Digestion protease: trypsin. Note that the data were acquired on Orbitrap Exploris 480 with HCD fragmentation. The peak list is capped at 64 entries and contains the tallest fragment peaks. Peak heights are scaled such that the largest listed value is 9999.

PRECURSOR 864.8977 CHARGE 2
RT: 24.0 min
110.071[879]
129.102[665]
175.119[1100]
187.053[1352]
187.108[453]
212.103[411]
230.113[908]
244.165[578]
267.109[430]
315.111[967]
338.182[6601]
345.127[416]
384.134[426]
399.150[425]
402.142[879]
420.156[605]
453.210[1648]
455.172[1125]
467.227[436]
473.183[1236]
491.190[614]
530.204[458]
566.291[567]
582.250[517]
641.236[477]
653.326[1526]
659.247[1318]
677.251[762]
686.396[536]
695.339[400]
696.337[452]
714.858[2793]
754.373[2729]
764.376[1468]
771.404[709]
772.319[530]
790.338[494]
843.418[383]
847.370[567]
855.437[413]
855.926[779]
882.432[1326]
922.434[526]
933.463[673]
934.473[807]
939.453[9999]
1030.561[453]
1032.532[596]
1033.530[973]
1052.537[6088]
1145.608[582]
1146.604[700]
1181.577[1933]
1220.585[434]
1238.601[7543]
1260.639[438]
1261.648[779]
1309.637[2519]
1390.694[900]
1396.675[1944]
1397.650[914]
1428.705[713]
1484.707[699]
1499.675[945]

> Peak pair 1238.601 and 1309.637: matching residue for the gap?
Observed 71.036, residue mass 71.037, matched to alanine (A).

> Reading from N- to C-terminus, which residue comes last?
Arginine, written R.

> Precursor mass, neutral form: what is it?
1727.781 Da [(m/z − 1.00728) × 2].

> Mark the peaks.
ion	m/z
y1	175.12
y2	338.18
y3	453.21
y4	566.29
y5	653.33
y6	754.37
y7	882.43
y8	939.45
y9	1052.54
y10	1181.58
y11	1238.60
y12	1309.64
y13	1396.68
y14	1499.68
b3	230.11
b5	420.16
b6	491.19
b8	677.25
b9	790.34
y8-NH3	922.43
y11-H2O	1220.59
b3-H2O	212.10
b4-H2O	315.11
b5-H2O	402.14
b6-H2O	473.18
b7-H2O	530.20
b8-H2O	659.25

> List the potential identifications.
GATCSAGELGQTSIDYR
ID confidence: 0.99
Other candidates: none close
Probably co-isolated: SLHEDIVTQDDVSIR/2 at m/z 863.93, with b4 467.23, b5 582.25, b6 695.34, y8 933.46, y9 1032.53, y11 1260.64